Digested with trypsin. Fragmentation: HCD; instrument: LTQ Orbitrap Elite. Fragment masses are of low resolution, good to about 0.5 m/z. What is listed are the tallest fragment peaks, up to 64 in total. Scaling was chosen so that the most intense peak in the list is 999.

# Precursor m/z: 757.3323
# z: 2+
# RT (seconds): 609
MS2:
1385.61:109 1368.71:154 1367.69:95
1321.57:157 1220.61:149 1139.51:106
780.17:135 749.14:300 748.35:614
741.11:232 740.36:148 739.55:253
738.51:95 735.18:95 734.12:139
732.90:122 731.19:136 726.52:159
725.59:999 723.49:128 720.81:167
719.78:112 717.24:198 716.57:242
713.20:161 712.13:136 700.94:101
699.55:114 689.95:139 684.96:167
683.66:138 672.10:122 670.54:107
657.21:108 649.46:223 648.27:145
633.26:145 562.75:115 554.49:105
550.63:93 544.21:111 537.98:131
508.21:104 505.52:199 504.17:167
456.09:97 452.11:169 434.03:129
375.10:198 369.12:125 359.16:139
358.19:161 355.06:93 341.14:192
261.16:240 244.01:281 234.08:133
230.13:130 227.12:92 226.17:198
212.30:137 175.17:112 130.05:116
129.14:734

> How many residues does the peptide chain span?
It has 12 residues.

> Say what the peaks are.
129.14 -> y1-H2O, 748.35 -> parent-H2O++, 244.01 -> y2-NH3, 261.16 -> y2, 717.24 -> b6-NH3, 375.10 -> y3, 504.17 -> y4, 358.19 -> y3-NH3, 633.26 -> y5, 734.12 -> b6, 780.17 -> y6, 230.13 -> b2, 1385.61 -> y11, 1139.51 -> b9, 456.09 -> b4-NH3

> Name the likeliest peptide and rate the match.
KTNEM[Oxidation]NFEENNK (0.98)

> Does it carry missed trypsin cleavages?
The number of missed sites is 1: after K1.

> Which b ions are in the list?
b2, b6 and b9.